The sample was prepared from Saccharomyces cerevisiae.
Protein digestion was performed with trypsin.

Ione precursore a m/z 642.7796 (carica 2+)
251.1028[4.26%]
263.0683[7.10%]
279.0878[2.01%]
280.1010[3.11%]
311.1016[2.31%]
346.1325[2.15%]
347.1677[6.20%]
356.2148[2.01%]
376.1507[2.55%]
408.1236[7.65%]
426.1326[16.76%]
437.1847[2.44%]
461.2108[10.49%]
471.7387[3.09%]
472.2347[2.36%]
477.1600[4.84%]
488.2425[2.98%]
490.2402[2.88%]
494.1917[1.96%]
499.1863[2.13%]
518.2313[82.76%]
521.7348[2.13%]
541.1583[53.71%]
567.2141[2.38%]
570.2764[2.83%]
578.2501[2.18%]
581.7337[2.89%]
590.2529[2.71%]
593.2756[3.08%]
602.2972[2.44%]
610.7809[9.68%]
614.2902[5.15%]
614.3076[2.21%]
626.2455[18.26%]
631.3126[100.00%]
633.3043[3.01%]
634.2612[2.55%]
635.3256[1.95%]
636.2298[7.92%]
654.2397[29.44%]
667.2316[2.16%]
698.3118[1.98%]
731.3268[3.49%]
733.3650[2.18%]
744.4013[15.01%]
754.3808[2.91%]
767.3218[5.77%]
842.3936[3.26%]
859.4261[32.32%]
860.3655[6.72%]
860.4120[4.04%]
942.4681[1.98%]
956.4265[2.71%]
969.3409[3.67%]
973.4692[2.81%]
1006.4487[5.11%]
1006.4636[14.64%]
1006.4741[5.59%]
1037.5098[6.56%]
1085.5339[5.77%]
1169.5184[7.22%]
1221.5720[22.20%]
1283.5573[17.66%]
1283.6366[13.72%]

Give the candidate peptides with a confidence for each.
DYM[Oxidation]DIIGNGDR
Match probability: 99%

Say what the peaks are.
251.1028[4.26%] a2
263.0683[7.10%] internal-M[Oxidation]D
279.0878[2.01%] ?
280.1010[3.11%] ?
311.1016[2.31%] ?
346.1325[2.15%] ?
347.1677[6.20%] y3
356.2148[2.01%] ?
376.1507[2.55%] internal-M[Oxidation]DI
408.1236[7.65%] b3-H2O
426.1326[16.76%] b3
437.1847[2.44%] ?
461.2108[10.49%] y4
471.7387[3.09%] ?
472.2347[2.36%] ?
477.1600[4.84%] b4-CH4SO
488.2425[2.98%] ?
490.2402[2.88%] ?
494.1917[1.96%] ?
499.1863[2.13%] ?
518.2313[82.76%] y5
521.7348[2.13%] ?
541.1583[53.71%] b4
567.2141[2.38%] ?
570.2764[2.83%] ?
578.2501[2.18%] ?
581.7337[2.89%] ?
590.2529[2.71%] ?
593.2756[3.08%] ?
602.2972[2.44%] ?
610.7809[9.68%] prec-CH4SO²⁺
614.2902[5.15%] y6-NH3
614.3076[2.21%] ?
626.2455[18.26%] a5
631.3126[100.00%] y6
633.3043[3.01%] ?
634.2612[2.55%] prec-NH3²⁺
635.3256[1.95%] ?
636.2298[7.92%] b5-H2O
654.2397[29.44%] b5
667.2316[2.16%] ?
698.3118[1.98%] ?
731.3268[3.49%] ?
733.3650[2.18%] ?
744.4013[15.01%] y7
754.3808[2.91%] ?
767.3218[5.77%] b6
842.3936[3.26%] y8-NH3
859.4261[32.32%] y8
860.3655[6.72%] ?
860.4120[4.04%] ?
942.4681[1.98%] y9-CH4SO
956.4265[2.71%] ?
969.3409[3.67%] ?
973.4692[2.81%] ?
1006.4487[5.11%] ?
1006.4636[14.64%] y9
1006.4741[5.59%] ?
1037.5098[6.56%] ?
1085.5339[5.77%] ?
1169.5184[7.22%] y10
1221.5720[22.20%] ?
1283.5573[17.66%] ?
1283.6366[13.72%] ?